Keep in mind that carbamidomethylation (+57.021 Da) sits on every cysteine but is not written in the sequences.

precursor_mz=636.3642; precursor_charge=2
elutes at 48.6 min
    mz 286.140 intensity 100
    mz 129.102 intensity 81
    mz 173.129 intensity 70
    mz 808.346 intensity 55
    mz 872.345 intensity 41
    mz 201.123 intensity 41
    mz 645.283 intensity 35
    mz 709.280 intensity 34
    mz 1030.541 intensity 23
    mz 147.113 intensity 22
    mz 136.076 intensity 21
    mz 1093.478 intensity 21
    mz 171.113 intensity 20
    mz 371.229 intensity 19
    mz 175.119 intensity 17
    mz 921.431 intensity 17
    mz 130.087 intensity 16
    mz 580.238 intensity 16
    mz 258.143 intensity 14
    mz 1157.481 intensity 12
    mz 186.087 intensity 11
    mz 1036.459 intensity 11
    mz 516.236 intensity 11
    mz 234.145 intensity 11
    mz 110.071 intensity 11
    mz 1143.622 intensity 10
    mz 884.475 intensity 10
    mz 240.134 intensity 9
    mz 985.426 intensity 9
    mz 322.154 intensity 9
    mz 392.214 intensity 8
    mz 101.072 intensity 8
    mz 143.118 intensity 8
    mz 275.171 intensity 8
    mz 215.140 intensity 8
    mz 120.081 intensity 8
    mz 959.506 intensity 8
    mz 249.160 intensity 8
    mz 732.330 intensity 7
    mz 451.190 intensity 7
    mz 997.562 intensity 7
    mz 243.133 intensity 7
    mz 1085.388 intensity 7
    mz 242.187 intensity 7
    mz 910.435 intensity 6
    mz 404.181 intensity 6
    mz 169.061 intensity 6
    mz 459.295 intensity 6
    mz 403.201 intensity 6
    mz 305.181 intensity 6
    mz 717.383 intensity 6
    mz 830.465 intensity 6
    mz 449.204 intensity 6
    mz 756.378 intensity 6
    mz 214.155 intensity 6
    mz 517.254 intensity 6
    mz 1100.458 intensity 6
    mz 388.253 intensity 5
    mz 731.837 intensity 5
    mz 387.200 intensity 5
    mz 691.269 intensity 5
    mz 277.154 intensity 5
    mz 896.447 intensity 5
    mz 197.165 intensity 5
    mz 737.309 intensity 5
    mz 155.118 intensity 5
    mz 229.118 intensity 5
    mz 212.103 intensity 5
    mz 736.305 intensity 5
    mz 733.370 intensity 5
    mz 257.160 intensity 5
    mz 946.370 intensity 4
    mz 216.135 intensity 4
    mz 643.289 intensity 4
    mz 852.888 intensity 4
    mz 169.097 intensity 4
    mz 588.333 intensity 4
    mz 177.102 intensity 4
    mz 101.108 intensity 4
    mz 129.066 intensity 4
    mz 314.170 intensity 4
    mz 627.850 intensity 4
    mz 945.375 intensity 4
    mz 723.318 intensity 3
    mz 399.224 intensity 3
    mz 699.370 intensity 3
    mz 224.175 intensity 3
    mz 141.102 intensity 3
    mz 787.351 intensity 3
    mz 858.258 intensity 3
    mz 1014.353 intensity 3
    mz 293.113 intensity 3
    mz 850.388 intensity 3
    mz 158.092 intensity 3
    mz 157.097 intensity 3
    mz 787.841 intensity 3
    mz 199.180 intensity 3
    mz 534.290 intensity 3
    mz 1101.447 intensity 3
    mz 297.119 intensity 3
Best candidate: KLAELEEALQK
Confidence in the match: 99%
Close rivals: none close
Modified residues: none | Theoretical neutral mass: 1270.7133 Da | Error: +0.5 ppm | Intensity explained: 25% | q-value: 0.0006 | Source protein: Keratin, type II cytoskeletal 5 (KRT5, P13647) | Position in protein: 431-441 | Taxon: Homo sapiens | Precursor neutral mass: 1270.714 Da | Termini: one end was not made by the enzyme | Stretches of unproven order: none
Fragment annotation: imm. Q at 101.072, a1 at 101.108, y1-H2O at 129.102, y1-NH3 at 130.087, y1 at 147.113, b2-H2O at 224.175, b2 at 242.187, y2-H2O at 257.160, y2-NH3 at 258.143, y2 at 275.171, y3-NH3 at 371.229, y3 at 388.253, y4 at 459.295, y5 at 588.333, prec-NH3^2 at 627.850, y6-H2O at 699.370, y6 at 717.383, y7 at 830.465, b8 at 884.475, y8 at 959.506, b9 at 997.562, y9 at 1030.541, y10 at 1143.622

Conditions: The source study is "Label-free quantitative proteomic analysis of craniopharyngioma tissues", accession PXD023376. The origin of the sample is Homo sapiens. The sample: material: tumor tissue; clinical group: adamantinomatous craniopharyngioma. Digestion: trypsin. Acquired on Q Exactive Plus with HCD.